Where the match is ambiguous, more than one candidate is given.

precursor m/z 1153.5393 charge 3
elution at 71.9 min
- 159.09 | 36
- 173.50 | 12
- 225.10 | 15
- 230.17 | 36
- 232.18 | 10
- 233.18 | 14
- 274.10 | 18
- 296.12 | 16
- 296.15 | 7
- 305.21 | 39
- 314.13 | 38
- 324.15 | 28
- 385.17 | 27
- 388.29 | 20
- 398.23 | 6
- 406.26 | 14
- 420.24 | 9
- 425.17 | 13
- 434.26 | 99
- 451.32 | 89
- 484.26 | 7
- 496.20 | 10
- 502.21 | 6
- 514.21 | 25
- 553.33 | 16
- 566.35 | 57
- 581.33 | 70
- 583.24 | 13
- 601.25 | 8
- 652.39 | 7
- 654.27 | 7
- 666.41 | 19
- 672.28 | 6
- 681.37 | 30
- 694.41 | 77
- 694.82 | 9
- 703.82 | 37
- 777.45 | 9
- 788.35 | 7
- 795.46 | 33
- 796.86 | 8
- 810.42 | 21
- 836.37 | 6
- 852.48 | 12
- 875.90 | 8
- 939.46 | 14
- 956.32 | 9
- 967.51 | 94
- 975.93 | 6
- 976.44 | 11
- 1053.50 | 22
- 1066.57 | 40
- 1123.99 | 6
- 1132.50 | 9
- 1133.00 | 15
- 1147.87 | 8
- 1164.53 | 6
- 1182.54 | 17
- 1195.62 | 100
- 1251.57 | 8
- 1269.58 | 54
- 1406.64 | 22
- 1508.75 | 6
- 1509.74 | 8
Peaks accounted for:
m/z 451.32: y1+ +K[+304.2071]
m/z 566.35: y2+ +D
m/z 681.37: y3+ +D
m/z 810.42: y4+ +E
m/z 939.46: y5+ +E
m/z 1053.50: y6+ +N
m/z 1182.54: y7+ +E
m/z 1269.58: y8+ +S
m/z 1406.64: y9+ +H
m/z 703.82: y9++
m/z 796.86: y10++ +W
m/z 875.90: y12++ +SA
m/z 975.93: y14++ +AE
m/z 1132.50: y17++ +PTD
m/z 434.26: b1+ +[+304.2071]-E
m/z 581.33: b2+ +F
m/z 694.41: b3+ +I
m/z 795.46: b4+ +T
m/z 852.48: b5+ +G
m/z 967.51: b6+ +D
m/z 1066.57: b7+ +V
m/z 1195.62: b8+ +E
m/z 1508.75: b11+ +PTD
m/z 1164.53: y7-H2O+
m/z 1251.57: y8-H2O+
m/z 694.82: y9-H2O++
m/z 788.35: y10-NH3++
m/z 1123.99: y17-NH3++
m/z 777.45: b4-H2O+
m/z 406.26: a1+
m/z 553.33: a2+
m/z 666.41: a3+
m/z 1147.87: precursor-NH3+++
m/z 225.10: int. HS
m/z 274.10: int. TGD
m/z 296.12: int. PTD-H2O
m/z 296.15: int. WH-CO
m/z 314.13: int. PTD
m/z 324.15: int. WH
m/z 385.17: int. PTDA
m/z 514.21: int. PTDAE
m/z 601.25: int. PTDAES
m/z 159.09: imm. W
m/z 305.21: cleaved tag
m/z 976.44: y14++ iso1
m/z 1133.00: y17++ iso1
m/z 1509.74: b11+ iso1
Proposed peptide: [+304.2071]-EFITGDVEPTDAESAWHSENEEDDK[+304.2071]
Confidence in the match: confident
PTMs: a TMTpro tag on the N-terminus and a TMTpro tag on K25
Elemental formula: C136[13C]14H222N32[15N]4O57
Theoretical neutral mass: 3457.5931 Da
Bond coverage: 20 of 24
Order not fixed by the main ion series: P9-D11, A12-E13, S14-A15

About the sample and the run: The sample analysed here came from Rattus norvegicus. Conditions of this sample: material: whole brain. The peptides result from digestion with trypsin. Tandem mass spectra were obtained on Orbitrap Fusion by means of HCD fragmentation.